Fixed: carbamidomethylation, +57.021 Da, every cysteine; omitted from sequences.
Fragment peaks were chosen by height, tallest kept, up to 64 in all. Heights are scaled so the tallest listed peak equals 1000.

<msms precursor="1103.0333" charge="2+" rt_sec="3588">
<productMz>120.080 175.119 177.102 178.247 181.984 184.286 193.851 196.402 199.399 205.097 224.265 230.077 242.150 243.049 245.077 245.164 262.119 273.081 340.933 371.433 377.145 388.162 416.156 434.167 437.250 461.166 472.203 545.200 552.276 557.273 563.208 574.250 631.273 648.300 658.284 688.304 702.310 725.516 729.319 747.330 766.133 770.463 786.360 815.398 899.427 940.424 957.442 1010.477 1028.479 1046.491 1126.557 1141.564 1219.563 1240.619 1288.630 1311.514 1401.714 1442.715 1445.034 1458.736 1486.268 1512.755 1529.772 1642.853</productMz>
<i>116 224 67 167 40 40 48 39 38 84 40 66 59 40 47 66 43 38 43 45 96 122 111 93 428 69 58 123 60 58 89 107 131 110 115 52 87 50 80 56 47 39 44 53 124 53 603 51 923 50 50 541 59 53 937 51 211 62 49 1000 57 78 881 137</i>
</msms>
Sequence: GFGGDELAGLFIAGNSFDYVR 0.99
Calculated mass: 2204.0538 Da
Error: -0.8 ppm
Intensity explained: 78%
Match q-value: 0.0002
Observed mass: 2204.052 Da
Peptide ends: one end was not made by the enzyme
Stretches of unproven order: G1-F2, G4-D5, G14-F17, Y19-V20
Ions assigned: immonium F at 120.08, y1 at 175.12, a2 at 177.10, b2 at 205.10, int GGD at 230.08, int LAG at 242.15, int DE at 245.08, b3 at 262.12, int FGGD at 377.15, b5-18 at 416.16, b5 at 434.17, y3 at 437.25, b6-18 at 545.20, y4 at 552.28, b6 at 563.21, b7-18 at 658.28, b8-18 at 729.32, b8 at 747.33, b10-18 at 899.43, y8 at 957.44, y9-18 at 1010.48, y9 at 1028.48, b11-18 at 1046.49, y10 at 1141.56, y11 at 1288.63, y12 at 1401.71, y13 at 1458.74, y14-17 at 1512.76, y14 at 1529.77, y15 at 1642.85

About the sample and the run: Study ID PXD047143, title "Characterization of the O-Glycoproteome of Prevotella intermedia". Origin (species): Prevotella intermedia ATCC 25611 = DSM 20706. Experimental condition: strain: ATCC 25611. Digestion protease: trypsin. The instrument in this experiment was Orbitrap Fusion Lumos.